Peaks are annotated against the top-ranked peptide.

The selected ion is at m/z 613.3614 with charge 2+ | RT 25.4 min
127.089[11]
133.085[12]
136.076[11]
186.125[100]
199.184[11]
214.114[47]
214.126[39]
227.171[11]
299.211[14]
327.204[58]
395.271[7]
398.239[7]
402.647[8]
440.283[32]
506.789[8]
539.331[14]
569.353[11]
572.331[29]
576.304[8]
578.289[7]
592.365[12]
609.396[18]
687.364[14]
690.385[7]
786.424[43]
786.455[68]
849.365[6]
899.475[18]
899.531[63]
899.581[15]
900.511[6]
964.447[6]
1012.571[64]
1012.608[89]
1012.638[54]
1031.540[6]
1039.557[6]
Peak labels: y(6) at 572.331 | y(7) +D at 687.364 | y(8) +V at 786.424 | y(9) +I at 899.531 | y(10) +L at 1012.608 | y(10)++ at 506.789 | b(2) +NV at 214.114 | b(3) +L at 327.204 | b(4) +I at 440.283 | b(5) +V at 539.331 | a(2) at 186.125 | a(3) at 299.211 | internal-LI at 227.171
Putative IDs:
- NVLIVDPAVSAK (very likely)
Chemical formula: C55H96N14O17 | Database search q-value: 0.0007

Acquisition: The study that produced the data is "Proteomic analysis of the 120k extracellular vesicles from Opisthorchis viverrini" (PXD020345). Taxonomy: Opisthorchis viverrini. Sample conditions: material: 120k extracellular vesicles from adult worm excretory/secretory products; medium: RPMI 1640 with 1% glucose; extract: intravesicular cargo proteins (sonication release); fraction: gel slice 2. For digestion, trypsin was used. Mass spectrometer used: TripleTOF 6600.